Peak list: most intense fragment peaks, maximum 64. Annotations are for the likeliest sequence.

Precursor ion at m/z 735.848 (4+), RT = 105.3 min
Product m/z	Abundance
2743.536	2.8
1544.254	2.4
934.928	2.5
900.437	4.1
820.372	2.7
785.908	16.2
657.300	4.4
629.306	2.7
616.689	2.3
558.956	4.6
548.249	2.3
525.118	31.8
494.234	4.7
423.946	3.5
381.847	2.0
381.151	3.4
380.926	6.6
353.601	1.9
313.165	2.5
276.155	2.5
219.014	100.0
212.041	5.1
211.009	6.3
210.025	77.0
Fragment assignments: 276.155 y2, 381.151 b4, 494.234 b5, 629.306 a6, 657.300 b6, 785.908 y13++, 820.372 b7, 900.437 y15++
Rank 1: GDHALYYGTYDNPSLQDEDRIQIEK - fairly confident
PTMs: none
Matched intensity: 14%
Bond coverage: 7 of 24
Residues whose order the peaks leave open: G1-A4, G8-Y10, D11-N12, P13-I23, E24-K25

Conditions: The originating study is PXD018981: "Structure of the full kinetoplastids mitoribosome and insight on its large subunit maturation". The study's record names Leishmania tarentolae and Trypanosoma cruzi cruzi. Digest: trypsin. These spectra were measured on Q Exactive.